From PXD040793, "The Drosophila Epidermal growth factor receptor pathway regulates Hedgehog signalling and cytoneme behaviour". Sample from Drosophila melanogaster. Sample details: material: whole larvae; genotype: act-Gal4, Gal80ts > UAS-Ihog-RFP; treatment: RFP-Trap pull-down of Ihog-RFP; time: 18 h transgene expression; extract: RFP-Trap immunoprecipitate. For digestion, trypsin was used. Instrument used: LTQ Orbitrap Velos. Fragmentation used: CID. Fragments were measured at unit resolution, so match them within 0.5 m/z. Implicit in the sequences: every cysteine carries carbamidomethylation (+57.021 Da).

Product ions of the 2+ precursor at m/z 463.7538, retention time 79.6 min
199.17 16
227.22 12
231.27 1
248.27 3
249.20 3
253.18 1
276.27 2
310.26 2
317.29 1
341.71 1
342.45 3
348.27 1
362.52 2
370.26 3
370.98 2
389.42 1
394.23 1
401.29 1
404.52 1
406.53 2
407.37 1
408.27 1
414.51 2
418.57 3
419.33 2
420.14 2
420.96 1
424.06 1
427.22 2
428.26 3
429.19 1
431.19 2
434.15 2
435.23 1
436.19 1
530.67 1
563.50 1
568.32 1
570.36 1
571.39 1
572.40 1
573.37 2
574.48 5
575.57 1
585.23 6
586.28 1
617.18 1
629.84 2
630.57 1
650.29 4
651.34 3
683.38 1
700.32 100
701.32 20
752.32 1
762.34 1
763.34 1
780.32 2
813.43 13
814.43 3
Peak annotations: 310.26 -> y2, 585.23 -> y4, 700.32 -> y5, 813.43 -> y6, 227.22 -> b2, 199.17 -> a2, 586.28 -> y4 isotope, 701.32 -> y5 isotope, 814.43 -> y6 isotope
Top hit: LLDQFYK
Certainty: 0.95
Other possibilities: none
Theoretical neutral mass: 925.4909 Da | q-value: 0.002 | Source protein: Fatty acid synthase (FASN3, Q7PLB8) | Location: 289-295 | Protein's organism: Drosophila melanogaster